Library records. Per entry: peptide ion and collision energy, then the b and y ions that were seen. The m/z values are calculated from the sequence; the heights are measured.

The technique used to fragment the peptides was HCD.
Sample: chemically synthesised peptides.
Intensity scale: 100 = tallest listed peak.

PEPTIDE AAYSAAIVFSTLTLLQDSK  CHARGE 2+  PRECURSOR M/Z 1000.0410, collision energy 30
  1535.8679		12 = y14
  1464.8308		27 = y13
  1351.7467		100 = y12
  1252.6783		90 = y11
  1105.6100		63 = y10
  1018.5779		12 = y9
  917.5302		28 = y8
  804.4462		53 = y7
  703.3985		31 = y6
  648.3351		34 = b7
  590.3144		49 = y5
  535.2511		54 = b6
  477.2303		30 = y4
  464.2140		10 = b5
  393.1768		10 = b4
  349.1718		14 = y3
  306.1448		8 = b3
  234.1448		13 = y2
  147.1128		12 = y1

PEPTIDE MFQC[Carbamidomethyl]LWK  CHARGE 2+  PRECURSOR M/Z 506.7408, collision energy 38
  881.4338		48 = y6
  734.3654		40 = y5
  606.3068		57 = y4
  567.2054		3 = b4
  446.2762		31 = y3
  441.2206		4 = y6^2
  407.1747		7 = b3
  367.6863		1 = y5^2
  333.1921		100 = y2
  279.1162		15 = b2
  147.1128		42 = y1

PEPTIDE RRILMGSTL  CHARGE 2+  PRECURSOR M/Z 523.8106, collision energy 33
  727.4396		17 = b6
  458.2633		89 = b8^2
  407.7394		34 = b7^2
  364.2234		13 = b6^2
  335.7127		13 = b5^2
  270.1924		16 = b4^2
  233.1496		77 = y2
  132.1019		100 = y1

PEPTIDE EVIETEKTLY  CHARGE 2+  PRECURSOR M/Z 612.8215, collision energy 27
  1043.5619		14 = b9
  996.5248		79 = y8
  930.4778		30 = b8
  883.4407		94 = y7
  829.4302		3 = b7
  754.3981		100 = y6
  701.3352		5 = b6
  653.3505		28 = y5
  572.2926		5 = b5
  548.3002		2 = y9^2
  524.3079		23 = y4
  498.7661		21 = y8^2
  471.2449		9 = b4
  465.7426		4 = b8^2
  442.2240		4 = y7^2
  396.2129		3 = y3
  377.7027		1 = y6^2
  342.2024		18 = b3
  295.1652		21 = y2
  229.1183		96 = b2
  182.0812		87 = y1